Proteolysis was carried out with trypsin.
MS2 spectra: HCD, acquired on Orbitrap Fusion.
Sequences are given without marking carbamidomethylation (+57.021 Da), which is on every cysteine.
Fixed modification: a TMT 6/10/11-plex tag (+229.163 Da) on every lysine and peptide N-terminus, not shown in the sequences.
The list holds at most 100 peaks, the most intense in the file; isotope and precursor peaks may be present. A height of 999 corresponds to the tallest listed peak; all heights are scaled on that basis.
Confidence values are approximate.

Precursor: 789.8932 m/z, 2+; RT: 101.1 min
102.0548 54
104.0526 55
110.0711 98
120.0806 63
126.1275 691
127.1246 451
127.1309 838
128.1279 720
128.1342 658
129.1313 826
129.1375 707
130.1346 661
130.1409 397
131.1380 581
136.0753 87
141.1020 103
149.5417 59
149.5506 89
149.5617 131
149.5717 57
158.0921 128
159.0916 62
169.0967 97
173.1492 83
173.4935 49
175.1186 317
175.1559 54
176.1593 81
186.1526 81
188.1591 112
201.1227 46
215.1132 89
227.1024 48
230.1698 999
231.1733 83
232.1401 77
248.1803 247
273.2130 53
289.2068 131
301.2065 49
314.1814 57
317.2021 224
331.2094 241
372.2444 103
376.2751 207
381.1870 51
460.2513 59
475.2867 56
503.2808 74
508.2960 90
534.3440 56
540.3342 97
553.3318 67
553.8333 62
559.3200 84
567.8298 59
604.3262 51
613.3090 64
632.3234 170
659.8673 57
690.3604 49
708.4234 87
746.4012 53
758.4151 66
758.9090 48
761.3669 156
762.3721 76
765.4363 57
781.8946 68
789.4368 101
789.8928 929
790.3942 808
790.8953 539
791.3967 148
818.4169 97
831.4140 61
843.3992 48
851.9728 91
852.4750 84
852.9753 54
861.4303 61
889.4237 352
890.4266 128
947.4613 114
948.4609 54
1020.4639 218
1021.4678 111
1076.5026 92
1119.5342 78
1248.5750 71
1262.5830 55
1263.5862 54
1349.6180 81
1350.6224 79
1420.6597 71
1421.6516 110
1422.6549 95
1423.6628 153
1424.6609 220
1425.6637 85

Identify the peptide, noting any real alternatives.
SWEEQMVEVGR (secure)

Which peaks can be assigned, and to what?
E immonium	102.05
M immonium	104.05
reporter ion	126.13
reporter ion	127.12
reporter ion	127.13
reporter ion	128.13
reporter ion	128.13
reporter ion	129.13
reporter ion	129.14
reporter ion	130.13
reporter ion	130.14
reporter ion	131.14
y(1)-NH3	158.09
W immonium	159.09
y(1)	175.12
y(2)-NH3	215.11
whole tag	230.17
whole tag isotope	231.17
y(2)	232.14
a(1)	289.21
y(3)-NH3	314.18
b(1)	317.20
y(3)	331.21
y(4)	460.25
a(2)	475.29
b(2)	503.28
y(5)	559.32
a(3)	604.33
b(3)	632.32
y(6)	690.36
b(4)	761.37
b(4) isotope	762.37
precursor 2+	789.89
precursor 2+ isotope	790.39
precursor 2+ 2nd isotope	790.90
precursor 2+ 3rd isotope	791.40
y(7)	818.42
a(5)	861.43
b(5)	889.42
b(5) isotope	890.43
y(8)	947.46
y(8) isotope	948.46
b(6)	1020.46
b(6) isotope	1021.47
y(9)	1076.50
b(7)	1119.53
b(8)	1248.58
y(10)	1262.58
y(10) isotope	1263.59

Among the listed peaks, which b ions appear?
b1, b2, b3, b4, b5, b6, b7 and b8.